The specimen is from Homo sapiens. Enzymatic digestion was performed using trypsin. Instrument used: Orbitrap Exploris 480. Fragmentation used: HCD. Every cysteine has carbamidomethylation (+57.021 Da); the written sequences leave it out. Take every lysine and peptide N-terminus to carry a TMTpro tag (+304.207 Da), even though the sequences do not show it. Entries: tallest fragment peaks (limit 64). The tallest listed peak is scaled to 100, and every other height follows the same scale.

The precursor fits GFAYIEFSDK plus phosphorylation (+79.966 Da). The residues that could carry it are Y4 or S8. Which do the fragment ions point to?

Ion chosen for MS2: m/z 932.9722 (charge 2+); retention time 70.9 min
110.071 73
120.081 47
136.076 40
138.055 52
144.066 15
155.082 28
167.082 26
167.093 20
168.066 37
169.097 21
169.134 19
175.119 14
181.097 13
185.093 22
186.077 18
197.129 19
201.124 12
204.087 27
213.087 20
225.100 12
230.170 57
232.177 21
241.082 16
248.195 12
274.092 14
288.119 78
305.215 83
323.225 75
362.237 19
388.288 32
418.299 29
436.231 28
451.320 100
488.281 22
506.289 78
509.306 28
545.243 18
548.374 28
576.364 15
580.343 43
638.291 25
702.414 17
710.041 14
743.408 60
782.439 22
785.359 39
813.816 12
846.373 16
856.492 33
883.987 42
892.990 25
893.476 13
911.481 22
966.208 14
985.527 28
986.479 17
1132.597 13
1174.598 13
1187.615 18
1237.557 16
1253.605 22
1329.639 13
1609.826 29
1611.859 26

A fit to b4 at 743.408, b5 at 856.492 and b6 at 985.527 is obtained with S8 and not with Y4. The answer is S8, corresponding to GFAYIEFS[+79.9663]DK.

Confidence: 99%
Peaks accounted for: y1 (451.320) | whole tag (305.215) | b4 (743.408) | immonium F (120.081) | b3 (580.343) | precursor-H3PO4++ (883.987) | immonium Y (136.076) | b5 (856.492) | b6 (985.527) | b2 (509.306) | y5-H3PO4 (911.481) | y4-H3PO4 (782.439) | b1 (362.237) | b7 (1132.597)